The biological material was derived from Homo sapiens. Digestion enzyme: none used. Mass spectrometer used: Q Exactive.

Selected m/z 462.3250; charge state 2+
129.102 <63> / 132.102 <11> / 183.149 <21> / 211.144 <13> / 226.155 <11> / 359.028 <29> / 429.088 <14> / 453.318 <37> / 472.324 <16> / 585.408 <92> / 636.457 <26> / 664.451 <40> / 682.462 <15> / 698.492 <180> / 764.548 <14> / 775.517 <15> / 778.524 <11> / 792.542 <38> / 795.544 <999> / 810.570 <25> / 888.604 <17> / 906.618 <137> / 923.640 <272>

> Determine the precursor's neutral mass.
The neutral mass is 922.635 Da, from (m/z − 1.00728) × 2.

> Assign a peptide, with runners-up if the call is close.
KPLLRALL (prob. 0.90); alternatively KPIILRAL (prob. 0.10)

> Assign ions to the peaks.
- y1, 132.102
- y4, 472.324
- y5, 585.408
- y6, 698.492
- y7, 795.544
- b2, 226.155
- b7, 792.542
- y7-NH3, 778.524
- b7-NH3, 775.517
- a7, 764.548
- prec-H2O 2+, 453.318
- prec, 923.640
- PL-CO internal, 183.149
- PL internal, 211.144
- PLLRAL internal, 664.451